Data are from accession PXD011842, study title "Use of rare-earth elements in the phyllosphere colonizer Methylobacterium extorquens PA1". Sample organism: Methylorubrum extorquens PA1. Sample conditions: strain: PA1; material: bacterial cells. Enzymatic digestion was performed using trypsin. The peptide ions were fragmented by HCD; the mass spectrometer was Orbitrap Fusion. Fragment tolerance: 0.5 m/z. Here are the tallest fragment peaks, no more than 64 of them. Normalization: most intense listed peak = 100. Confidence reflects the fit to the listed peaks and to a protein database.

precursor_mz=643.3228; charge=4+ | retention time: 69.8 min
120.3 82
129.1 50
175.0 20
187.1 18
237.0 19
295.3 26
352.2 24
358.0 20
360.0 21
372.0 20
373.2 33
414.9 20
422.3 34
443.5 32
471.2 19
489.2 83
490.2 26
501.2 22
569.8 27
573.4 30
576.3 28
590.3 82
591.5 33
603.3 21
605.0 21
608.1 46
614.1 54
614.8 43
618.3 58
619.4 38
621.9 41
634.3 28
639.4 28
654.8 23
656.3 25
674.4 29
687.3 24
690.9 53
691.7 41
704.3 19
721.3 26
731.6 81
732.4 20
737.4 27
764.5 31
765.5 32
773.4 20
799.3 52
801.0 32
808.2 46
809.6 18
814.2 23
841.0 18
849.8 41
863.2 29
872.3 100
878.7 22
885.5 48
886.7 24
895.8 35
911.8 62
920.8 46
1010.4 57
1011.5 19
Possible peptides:
1. YAHVFLPGASFLEKDGTFTNAER (confidence 99%)
PTMs: none
Elemental formula: C118H172N30O35
Explained intensity: 51%
Bonds covered: 16 of 22
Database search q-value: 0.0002
Measured neutral mass: 2569.262 Da
Order not fixed by the main ion series: Y1-H3, D15-T17, N20-E22
Identified fragments: Imm-F 120.3; y1 175.0; b3 372.0; b7^2 414.9; b8^2 443.5; b4 471.2; y4 489.2; y4 13C 490.2; y10^2 569.8; y5 590.3; y5 13C 591.5; y17^3 614.1; b5 618.3; y11^2 634.3; y12^2 690.9; b6 731.6; b6 13C 732.4; y6 737.4; y13^2 764.5; y14^2 808.2; y16-H2O^2 863.2; y16^2 872.3; b8 885.5; b8 13C 886.7; y17^2 920.8; y9 1010.4; y9 13C 1011.5